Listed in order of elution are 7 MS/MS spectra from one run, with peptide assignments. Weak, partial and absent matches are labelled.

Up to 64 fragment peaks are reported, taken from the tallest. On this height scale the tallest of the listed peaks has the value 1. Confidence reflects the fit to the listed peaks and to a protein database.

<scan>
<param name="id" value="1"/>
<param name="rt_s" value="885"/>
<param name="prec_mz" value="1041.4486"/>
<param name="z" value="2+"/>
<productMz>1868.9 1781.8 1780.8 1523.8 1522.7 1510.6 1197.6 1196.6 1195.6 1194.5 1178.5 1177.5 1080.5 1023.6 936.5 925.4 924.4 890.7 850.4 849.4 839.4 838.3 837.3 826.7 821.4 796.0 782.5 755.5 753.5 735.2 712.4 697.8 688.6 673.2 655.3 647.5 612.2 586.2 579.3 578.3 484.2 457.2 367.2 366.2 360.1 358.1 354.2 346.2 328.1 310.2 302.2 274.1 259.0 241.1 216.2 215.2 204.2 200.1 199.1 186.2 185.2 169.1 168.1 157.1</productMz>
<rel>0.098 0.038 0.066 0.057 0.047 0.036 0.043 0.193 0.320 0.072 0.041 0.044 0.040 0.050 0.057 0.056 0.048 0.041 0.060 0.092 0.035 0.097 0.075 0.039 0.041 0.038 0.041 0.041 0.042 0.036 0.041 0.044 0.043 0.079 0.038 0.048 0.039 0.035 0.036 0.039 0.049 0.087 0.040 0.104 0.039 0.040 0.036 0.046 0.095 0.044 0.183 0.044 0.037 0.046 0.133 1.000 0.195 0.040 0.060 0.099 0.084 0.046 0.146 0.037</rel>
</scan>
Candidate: AAQSPQQ(+0.98)HSSGDPTEEESPV (confidence 50%); alternatively AAQSPQ(+0.98)QHSSGDPTEEESPV (confidence 40%); alternatively AAQ(+0.98)SPQQHSSGDPTEEESPV (confidence 5%)
Annotated peaks (best match): 215.2 is y2, 1195.6 is b12, 1196.6 is b12 M+1, 302.2 is y3, 849.4 is b8, 1780.8 is b17, 850.4 is b8 M+1, 936.5 is b9, 1023.6 is b10, 1522.7 is b15, 1177.5 is b12-H2O, 712.4 is b7, 821.4 is a8, 1080.5 is b11, 1781.8 is b17 M+1

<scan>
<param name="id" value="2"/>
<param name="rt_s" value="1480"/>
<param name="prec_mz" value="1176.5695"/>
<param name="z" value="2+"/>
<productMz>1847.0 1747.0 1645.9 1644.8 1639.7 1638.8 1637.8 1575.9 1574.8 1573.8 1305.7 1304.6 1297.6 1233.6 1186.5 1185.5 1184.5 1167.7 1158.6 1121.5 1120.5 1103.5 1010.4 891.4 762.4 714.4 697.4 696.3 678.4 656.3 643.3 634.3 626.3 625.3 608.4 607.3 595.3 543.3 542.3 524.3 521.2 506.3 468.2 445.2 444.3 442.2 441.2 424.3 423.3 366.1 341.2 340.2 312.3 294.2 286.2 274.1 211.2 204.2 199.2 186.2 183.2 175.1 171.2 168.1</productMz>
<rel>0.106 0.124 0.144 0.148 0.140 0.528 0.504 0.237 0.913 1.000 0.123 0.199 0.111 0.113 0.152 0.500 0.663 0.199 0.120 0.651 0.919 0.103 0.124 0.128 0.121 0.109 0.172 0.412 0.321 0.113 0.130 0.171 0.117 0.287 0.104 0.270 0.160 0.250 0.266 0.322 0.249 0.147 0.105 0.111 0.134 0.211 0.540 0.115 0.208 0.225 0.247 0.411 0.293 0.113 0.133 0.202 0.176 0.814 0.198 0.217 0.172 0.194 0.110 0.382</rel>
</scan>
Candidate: TPIETTAPTAAIPGTNM(+15.99)YNTDR selected as M+1 (confidence 85%); alternatively anything else (confidence 15%)
Elemental formula: C99H159N27O37S
Calculated monoisotopic mass: 2350.1111 Da
Stretches of unproven order: T1-P2, P8-A11, P13-Y18, N19-D21
Annotated peaks: 1184.5 is y10, 441.2 is b4, 1638.8 is y15 M+1, 1637.8 is y15, 1185.5 is y10 M+1, 696.3 is b7-H2O, 524.3 is b5-H2O, 312.3 is b3, 625.3 is b6-H2O, 542.3 is b5, 442.2 is b4 M+1, 423.3 is b4-H2O, 1167.7 is b12, 199.2 is b2, 175.1 is y1, 697.4 is b7-H2O M+1, 643.3 is b6, 626.3 is b6-H2O M+1, 294.2 is b3-H2O, 1297.6 is y11, 171.2 is a2, 714.4 is b7, 1847.0 is b18

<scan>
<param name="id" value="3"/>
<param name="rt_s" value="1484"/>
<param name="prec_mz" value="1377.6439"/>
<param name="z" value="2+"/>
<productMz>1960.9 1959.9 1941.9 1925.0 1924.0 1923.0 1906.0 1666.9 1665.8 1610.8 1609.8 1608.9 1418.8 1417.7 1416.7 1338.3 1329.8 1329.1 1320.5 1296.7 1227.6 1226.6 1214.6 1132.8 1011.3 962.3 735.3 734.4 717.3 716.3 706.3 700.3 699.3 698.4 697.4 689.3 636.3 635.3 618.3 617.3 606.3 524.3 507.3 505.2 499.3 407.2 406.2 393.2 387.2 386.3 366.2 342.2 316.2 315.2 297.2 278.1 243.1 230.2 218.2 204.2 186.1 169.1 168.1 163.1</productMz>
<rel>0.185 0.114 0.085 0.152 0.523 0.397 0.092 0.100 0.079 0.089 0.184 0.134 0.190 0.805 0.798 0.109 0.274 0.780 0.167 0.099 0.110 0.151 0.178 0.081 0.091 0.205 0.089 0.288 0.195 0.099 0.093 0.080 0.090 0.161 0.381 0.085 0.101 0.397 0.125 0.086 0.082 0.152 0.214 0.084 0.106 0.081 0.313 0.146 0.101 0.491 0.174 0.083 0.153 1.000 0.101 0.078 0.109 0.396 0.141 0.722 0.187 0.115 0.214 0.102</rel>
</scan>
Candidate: TQYNQVPSEDFERAPQS(+79.97)PTLAPAK (confidence 90%)
Elemental formula: C117H181N32O43P
Calculated monoisotopic mass: 2753.2698 Da
Stretches of unproven order: T1-Q2, S8-A14, P15-S17, P18-T19, A23-K24
Annotated peaks: 315.2 is y3, 1329.1 is prec-H3PO4 2+, 1924.0 is y17, 386.3 is y4, 635.3 is b5, 1923.0 is y18-H3PO4, 230.2 is b2, 697.4 is y7, 734.4 is b6, 507.3 is b4, 717.3 is b6-NH3, 1609.8 is y15-H3PO4, 698.4 is y7 M+1, 1925.0 is y17 M+1, 393.2 is b3, 218.2 is y2, 618.3 is b5-NH3, 1959.9 is b17-H3PO4, 499.3 is y5, 297.2 is y3-H2O, 636.3 is b5 M+1, 387.2 is y4 M+1, 1666.9 is b14 M+1, 716.3 is b6-H2O, 706.3 is a6, 1906.0 is y17-H2O, 1011.3 is y18 2+, 735.3 is b6 M+1, 1610.8 is y15-H3PO4 M+1, 617.3 is b5-H2O, 1132.8 is y21-H3PO4 2+, 1665.8 is b14

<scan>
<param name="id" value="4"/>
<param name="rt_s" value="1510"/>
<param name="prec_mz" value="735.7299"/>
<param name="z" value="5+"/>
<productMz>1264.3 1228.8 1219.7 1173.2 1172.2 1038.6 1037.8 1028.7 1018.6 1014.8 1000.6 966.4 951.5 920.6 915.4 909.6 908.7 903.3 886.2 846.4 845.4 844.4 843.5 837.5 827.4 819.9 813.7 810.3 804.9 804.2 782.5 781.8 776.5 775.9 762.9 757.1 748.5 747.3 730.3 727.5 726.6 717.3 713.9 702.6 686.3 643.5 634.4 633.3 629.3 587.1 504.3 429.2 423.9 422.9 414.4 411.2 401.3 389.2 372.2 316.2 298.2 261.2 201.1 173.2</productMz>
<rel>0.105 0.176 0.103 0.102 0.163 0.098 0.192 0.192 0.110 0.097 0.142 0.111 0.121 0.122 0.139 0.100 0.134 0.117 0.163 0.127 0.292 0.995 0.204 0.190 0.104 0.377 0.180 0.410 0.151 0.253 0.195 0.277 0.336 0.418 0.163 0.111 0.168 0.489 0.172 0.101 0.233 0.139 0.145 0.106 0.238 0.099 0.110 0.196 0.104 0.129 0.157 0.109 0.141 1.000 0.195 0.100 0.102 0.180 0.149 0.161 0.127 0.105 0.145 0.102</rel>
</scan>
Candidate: EADLVTTHELGHNFGAEHDPDGLAECAPNEDQGGK selected as M+1 (confidence 98%)
Elemental formula: C153H229N45O59S
Calculated monoisotopic mass: 3672.6023 Da
Stretches of unproven order: E1-A2, V5-T6, H8-D19, P20-G22, E25-C26, G33-K35
Annotated peaks: 422.9 is y8 2+, 844.4 is y8, 747.3 is y7, 845.4 is y8 M+1, 633.3 is y6, 1037.8 is b19 2+, 389.2 is y4, 1228.8 is b23 2+, 730.3 is b7, 748.5 is y7 M+1, 1172.2 is b22 2+, 316.2 is b3, 504.3 is y5, 372.2 is y4-NH3, 201.1 is b2, 915.4 is y9, 298.2 is b3-H2O, 429.2 is b4, 261.2 is y3, 1264.3 is b24 2+, 629.3 is b6, 827.4 is y8-NH3, 1219.7 is b23-H2O 2+, 173.2 is a2, 411.2 is b4-H2O

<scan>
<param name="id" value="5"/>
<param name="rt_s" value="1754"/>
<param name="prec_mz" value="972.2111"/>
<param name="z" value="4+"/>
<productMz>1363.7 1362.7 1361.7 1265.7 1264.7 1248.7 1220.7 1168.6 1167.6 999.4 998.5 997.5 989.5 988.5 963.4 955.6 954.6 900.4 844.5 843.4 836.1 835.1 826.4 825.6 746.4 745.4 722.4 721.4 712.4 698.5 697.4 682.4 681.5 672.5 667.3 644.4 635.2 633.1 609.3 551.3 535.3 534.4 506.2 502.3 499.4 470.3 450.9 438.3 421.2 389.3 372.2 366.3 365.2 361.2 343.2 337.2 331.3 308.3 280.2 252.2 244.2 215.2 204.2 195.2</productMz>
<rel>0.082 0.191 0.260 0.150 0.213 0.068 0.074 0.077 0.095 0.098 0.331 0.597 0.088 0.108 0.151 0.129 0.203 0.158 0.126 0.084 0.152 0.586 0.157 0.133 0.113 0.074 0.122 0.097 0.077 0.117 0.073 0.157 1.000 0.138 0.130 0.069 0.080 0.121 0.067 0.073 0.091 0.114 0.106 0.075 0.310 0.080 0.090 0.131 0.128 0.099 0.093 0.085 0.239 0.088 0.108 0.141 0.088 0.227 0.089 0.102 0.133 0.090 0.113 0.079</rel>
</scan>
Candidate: DSGTYEQPSPLSHNEESLGSTPPLPPGLPPGHYDSPK selected as M+1 (confidence 75%); alternatively DSGTYEQPSPLSHN(+0.98)EESLGSTPPLPPGLPPGHYDSPK (confidence 10%); alternatively anything else (confidence 15%)
Annotated peaks (best match): 681.5 is y13 2+, 997.5 is y9, 835.1 is y16 2+, 998.5 is y9 M+1, 499.4 is y9 2+, 1361.7 is y13, 1264.7 is y12, 1362.7 is y13 M+1, 900.4 is y8, 1265.7 is y12 M+1, 244.2 is y2, 746.4 is y6, 343.2 is b4-H2O, 506.2 is b5-H2O, 1167.6 is y11, 450.9 is y8 2+, 331.3 is y3, 361.2 is b4, 635.2 is b6-H2O, 1168.6 is y11 M+1, 609.3 is y5

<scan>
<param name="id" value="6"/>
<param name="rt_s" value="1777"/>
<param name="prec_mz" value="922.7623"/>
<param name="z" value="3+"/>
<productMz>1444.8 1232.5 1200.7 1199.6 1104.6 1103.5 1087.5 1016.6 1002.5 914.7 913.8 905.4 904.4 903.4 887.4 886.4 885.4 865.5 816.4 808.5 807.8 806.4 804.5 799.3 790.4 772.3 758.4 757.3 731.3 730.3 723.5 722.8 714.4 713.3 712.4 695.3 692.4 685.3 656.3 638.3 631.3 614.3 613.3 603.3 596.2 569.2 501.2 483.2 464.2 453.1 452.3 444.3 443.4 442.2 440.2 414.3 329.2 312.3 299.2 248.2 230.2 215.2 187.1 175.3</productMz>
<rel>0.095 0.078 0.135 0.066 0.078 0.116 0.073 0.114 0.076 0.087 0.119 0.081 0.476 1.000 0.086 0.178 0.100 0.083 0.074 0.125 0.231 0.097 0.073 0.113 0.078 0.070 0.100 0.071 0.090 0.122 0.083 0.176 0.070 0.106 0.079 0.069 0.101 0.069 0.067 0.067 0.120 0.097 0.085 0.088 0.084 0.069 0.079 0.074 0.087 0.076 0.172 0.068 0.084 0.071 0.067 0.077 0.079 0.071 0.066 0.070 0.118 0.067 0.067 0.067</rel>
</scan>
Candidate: NGSDSGLVGSGSSISDLESLPNNNSETK selected as M+1 (confidence 90%)
Elemental formula: C110H181N33O50
Calculated monoisotopic mass: 2764.2635 Da
Stretches of unproven order: N1-L7, G9-L17, S25-E26, T27-K28
Annotated peaks: 903.4 is y8, 904.4 is y8 M+1, 886.4 is y8-NH3, 452.3 is y8 2+, 1200.7 is b14-H2O, 730.3 is b8, 631.3 is b7, 230.2 is y2-H2O, 1103.5 is y10, 1016.6 is y9, 713.3 is b8-NH3, 692.4 is y6, 758.4 is b17-H2O 2+, 885.4 is y8-H2O, 614.3 is b7-NH3, 806.4 is y7, 603.3 is a7, 464.2 is y4, 887.4 is y8-NH3 M+1, 613.3 is b7-H2O, 865.5 is y16-H2O 2+, 501.2 is b6-NH3, 712.4 is b8-H2O, 1104.6 is y10 M+1, 1232.5 is y11, 1087.5 is b13-H2O, 248.2 is y2

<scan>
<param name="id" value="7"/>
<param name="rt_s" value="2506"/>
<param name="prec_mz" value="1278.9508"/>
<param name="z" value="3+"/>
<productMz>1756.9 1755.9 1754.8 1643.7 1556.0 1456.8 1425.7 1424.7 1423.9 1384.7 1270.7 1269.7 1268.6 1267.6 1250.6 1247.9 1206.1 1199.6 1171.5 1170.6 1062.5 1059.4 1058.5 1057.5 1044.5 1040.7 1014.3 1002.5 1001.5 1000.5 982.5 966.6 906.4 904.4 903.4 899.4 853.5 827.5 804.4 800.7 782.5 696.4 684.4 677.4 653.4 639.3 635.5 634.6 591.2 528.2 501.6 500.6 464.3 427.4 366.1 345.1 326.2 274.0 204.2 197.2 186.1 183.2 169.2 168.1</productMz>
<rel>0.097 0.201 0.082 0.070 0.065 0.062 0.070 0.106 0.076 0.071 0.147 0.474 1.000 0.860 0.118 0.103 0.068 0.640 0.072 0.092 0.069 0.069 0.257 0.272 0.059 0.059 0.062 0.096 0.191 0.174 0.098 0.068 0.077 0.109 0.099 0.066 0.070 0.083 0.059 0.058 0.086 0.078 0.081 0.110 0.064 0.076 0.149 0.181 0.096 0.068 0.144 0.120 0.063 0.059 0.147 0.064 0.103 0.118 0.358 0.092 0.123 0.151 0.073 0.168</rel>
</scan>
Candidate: ISCSSSQGPSPWTHWLPVETTEGVPLGPPENVSAMR selected as M+1 (confidence 85%); alternatively anything else (confidence 15%)
Elemental formula: C168H257N45O54S2
Calculated monoisotopic mass: 3832.8189 Da
Stretches of unproven order: I1-T20, T21-E22, G23-V24, P29-E30, N31-V32, S33-R36
Annotated peaks: 1267.6 is y12, 1199.6 is b12-H2O, 1057.5 is y10, 1755.9 is b34-H2O 2+, 634.6 is y12 2+, 1000.5 is y9, 183.2 is b2-H2O, 1250.6 is y12-NH3, 677.4 is y6, 903.4 is y8, 982.5 is y9-H2O, 1170.6 is y11, 827.5 is y16 2+, 1754.8 is y17 or b16, 906.4 is a10, 1423.9 is y14, 1171.5 is y11 M+1, 464.3 is y4, 1014.3 is b11-NH3

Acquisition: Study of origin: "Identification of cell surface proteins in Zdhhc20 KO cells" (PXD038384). Sampled organism(s): Mus musculus. Experimental condition: material: pancreatic cancer cells; genotype: wild type (parental); extract: cell surface biotinylation enrichment. Protein cleavage by trypsin. Spectra from Orbitrap Fusion Lumos, fragmentation method HCD. Low-resolution MS/MS; allow 0.5 m/z on fragment masses.